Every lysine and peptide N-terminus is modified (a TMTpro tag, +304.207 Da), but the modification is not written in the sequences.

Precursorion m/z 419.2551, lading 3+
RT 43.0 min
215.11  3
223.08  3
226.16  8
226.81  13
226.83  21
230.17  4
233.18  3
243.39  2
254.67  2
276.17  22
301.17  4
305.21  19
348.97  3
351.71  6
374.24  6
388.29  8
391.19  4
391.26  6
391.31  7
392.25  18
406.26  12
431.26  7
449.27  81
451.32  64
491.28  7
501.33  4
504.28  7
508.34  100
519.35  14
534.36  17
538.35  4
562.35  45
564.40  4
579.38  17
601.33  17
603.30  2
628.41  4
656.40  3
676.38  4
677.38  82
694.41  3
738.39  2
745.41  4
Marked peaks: y1 +K (451.32); y1^2+ (226.16); y2 +G (508.34); y2^2+ (254.67); y3 +A (579.38); y4 +D (694.41); b1 +S (392.25); b2 +G (449.27); b3 +L (562.35); b4 +D (677.38); b2-H2O (431.26); a3 (534.36); tag ion (305.21)
Sequences that fit:
1. SGLDAGK - 98%
Mods: only the fixed ones | Molecular formula: C42[13C]14H96N10[15N]4O17 | Theoretical neutral mass: 1254.7429 Da | Intensity explained: 69% | Bonds covered: 6 of 6 | Protein: Iron-sulfur cluster-binding protein (Bd2614, Q6MK02) | Protein positions: 2-8 | Organism: Bdellovibrio bacteriovorus | Residues the ladder does not order: none
Likely also present: TLHPLDTR/3 at m/z 419.58, with y2 (276.17); y3 (391.19); y4 (504.28); b2 (519.35); y5 (601.33); b3 (656.40); y6 (738.39)

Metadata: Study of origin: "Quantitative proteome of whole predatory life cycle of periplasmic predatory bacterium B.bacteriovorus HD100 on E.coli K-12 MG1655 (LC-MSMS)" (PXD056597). Sample source (organism): Bdellovibrio bacteriovorus HD100. Sample conditions: strain: HD100 and K-12 MG1655; material: cell pellet; genotype: wild type; medium: Ca/HEPES buffer. Cleaved with trypsin. The data come from Orbitrap Fusion Lumos.